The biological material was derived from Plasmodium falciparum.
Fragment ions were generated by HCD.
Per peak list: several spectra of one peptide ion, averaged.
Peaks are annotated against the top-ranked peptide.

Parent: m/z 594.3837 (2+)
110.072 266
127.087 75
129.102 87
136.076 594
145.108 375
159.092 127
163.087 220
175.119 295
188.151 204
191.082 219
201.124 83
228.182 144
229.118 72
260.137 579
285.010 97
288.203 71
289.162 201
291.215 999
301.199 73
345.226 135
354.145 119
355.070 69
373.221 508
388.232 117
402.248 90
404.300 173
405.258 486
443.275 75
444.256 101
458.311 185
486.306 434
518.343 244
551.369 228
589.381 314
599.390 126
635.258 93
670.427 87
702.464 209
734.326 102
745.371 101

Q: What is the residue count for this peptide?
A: Residues: 8.

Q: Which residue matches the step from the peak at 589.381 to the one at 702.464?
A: The gap amounts to 113.083; the matching residue is leucine or isoleucine (L/I) at residue mass 113.084.

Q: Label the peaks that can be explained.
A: 291.215 (y1 +K[+144.1021]), 405.258 (y2 +N), 518.343 (y3 +I), 589.381 (y4 +A), 702.464 (y5 +L), 260.137 (b1 +[+144.1021]-D), 373.221 (b2 +L), 486.306 (b3 +L), 599.390 (b4 +L), 670.427 (b5 +A), 388.232 (y2-NH3), 345.226 (a2), 458.311 (a3), 145.108 (tag ion)

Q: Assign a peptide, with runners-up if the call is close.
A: [+144.1021]-DLLLAINK[+144.1021]
Confidence: 99%
Also possible: none found

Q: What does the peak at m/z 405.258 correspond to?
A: m/z 405.258: y2, the last 2 residues (NK), charge 1+.

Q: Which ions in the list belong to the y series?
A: y1, y2, y3, y4 and y5.